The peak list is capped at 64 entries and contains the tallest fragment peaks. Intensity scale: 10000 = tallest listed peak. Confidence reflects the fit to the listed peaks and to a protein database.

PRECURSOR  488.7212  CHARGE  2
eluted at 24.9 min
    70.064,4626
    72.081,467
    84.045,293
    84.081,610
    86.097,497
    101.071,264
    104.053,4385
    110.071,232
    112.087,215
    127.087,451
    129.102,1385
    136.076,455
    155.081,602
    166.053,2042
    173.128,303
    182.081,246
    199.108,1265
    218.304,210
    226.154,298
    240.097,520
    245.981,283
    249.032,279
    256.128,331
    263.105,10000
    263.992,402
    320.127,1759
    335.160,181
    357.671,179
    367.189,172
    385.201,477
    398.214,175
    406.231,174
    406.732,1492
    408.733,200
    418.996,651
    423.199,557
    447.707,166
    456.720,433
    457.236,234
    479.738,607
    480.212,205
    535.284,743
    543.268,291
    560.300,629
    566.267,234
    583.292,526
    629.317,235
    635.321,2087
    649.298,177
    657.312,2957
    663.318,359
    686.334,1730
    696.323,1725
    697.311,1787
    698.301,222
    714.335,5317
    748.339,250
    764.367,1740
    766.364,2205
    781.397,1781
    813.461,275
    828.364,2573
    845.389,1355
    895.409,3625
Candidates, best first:
  MPRTGNGPM(+15.99) | confident
Modified residues: oxidation on M9
Elemental formula: C38H65N13O13S2
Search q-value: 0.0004
Taxon: Homo sapiens
Order not shown by the fragments: T4-G5
Peak assignments:
70.06	immonium P
104.05	immonium M
112.09	immonium R-NH3
127.09	GP-CO internal
155.08	GP internal
166.05	y1
199.11	y2-CH4SO
256.13	y3-CH4SO
263.11	y2
320.13	y3
357.67	b7++
367.19	b3-H2O
385.20	b3
423.20	y8++
456.72	prec-CH4SO++
543.27	b5
583.29	PRTGNG internal
629.32	a6
657.31	b6
686.33	a7
696.32	b7-H2O
697.31	b7-NH3
714.34	b7
748.34	y7
781.40	y8-CH4SO
828.36	y8-NH3
845.39	y8

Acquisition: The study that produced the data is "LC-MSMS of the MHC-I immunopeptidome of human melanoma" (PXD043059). The biological source of the sample is Homo sapiens. Sample details: extract: MHC class I immunoprecipitated peptides. Enzyme field: none; sample not digested. The spectra were recorded on orbitrap.